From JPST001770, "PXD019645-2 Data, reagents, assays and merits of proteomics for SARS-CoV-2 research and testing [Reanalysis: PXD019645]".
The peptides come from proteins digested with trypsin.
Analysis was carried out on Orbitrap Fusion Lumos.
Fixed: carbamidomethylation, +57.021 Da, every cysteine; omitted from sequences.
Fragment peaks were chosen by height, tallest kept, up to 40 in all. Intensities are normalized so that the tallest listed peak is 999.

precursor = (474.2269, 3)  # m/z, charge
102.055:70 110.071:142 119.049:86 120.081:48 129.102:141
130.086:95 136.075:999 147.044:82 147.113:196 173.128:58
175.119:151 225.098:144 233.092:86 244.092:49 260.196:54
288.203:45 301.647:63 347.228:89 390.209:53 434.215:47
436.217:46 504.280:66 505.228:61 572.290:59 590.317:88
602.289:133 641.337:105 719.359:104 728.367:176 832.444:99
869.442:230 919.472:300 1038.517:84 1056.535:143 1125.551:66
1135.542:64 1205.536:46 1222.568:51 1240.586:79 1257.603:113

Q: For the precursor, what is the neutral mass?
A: (m/z − 1.00728) × 3 = 1419.659 Da.

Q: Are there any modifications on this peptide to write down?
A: Modifications to report: none.

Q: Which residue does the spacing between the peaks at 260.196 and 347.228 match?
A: Measured gap 87.032 versus residue mass 87.032: a match to serine (S).

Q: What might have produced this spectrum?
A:
#1 YNSHSLENESIK - 99%

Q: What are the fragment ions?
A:
y1: 147.113
y2: 260.196
y3: 347.228
y5: 590.317
y6: 719.359
y7: 832.444
y8: 919.472
y9: 1056.535
y10(2+): 572.290
y11: 1257.603
y1-H2O: 129.102
y1-NH3: 130.086
y9-H2O: 1038.517
y10-H2O: 1125.551
y11-NH3: 1240.586
internal SH: 225.098
internal EN: 244.092
imm. E: 102.055
imm. H: 110.071
imm. Y: 136.075

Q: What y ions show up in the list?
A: y1, y2, y3, y5, y6, y7, y8, y9, y10 and y11.

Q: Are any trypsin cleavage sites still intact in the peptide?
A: No missed sites.